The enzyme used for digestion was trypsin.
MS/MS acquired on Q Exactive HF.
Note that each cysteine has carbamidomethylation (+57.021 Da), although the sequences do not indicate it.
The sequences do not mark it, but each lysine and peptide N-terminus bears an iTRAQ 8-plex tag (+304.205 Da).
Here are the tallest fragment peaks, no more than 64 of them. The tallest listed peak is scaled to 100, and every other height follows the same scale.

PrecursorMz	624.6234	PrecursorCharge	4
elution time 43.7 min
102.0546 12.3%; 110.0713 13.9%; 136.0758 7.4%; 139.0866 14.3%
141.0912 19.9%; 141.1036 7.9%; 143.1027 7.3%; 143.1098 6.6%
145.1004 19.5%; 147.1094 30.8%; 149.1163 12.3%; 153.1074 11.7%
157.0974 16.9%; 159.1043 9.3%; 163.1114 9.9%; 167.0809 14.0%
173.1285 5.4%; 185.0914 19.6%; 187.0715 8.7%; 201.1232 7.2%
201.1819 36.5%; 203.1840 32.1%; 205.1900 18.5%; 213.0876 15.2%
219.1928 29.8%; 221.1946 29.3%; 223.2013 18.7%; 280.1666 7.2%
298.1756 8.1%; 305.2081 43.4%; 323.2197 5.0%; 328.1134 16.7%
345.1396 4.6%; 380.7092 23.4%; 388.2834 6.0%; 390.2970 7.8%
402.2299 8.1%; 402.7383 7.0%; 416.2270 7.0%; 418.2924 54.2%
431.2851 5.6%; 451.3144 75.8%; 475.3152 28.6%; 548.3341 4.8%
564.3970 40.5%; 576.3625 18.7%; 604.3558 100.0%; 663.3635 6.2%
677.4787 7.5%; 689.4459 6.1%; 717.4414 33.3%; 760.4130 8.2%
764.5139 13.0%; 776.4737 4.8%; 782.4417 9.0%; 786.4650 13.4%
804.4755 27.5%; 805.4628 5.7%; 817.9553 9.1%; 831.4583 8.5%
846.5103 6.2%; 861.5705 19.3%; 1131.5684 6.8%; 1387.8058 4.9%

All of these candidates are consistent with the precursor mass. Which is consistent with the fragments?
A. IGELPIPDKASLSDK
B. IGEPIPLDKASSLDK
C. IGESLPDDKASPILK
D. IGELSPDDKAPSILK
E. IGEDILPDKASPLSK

IGELSPDDKAPSILK, labeled D. How many b and y ions match? 5 for A, 4 for B, 13 for C, 15 for D and 4 for E.

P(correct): 99%
Assigned peaks: 102.05 is E immonium, 157.10 is int. SP-CO, 167.08 is int. SP-H2O, 173.13 is int. LS-CO, 185.09 is int. SP, 187.07 is int. GE, 201.12 is int. LS, 298.18 is int. LSP, 305.21 is cleaved tag, 328.11 is int. PDD, 390.30 is a1, 418.29 is b1, 431.29 is y5++, 451.31 is y1, 475.32 is b2, 548.33 is int. DK, 564.40 is y2, 576.36 is a3, 604.36 is b3, 677.48 is y3, 689.45 is a4, 717.44 is b4, 760.41 is int. PDDK, 764.51 is y4, 776.47 is a5, 782.44 is b9++, 786.47 is b5-H2O, 804.48 is b5, 817.96 is b10++, 846.51 is y10++, 861.57 is y5, 1131.57 is b8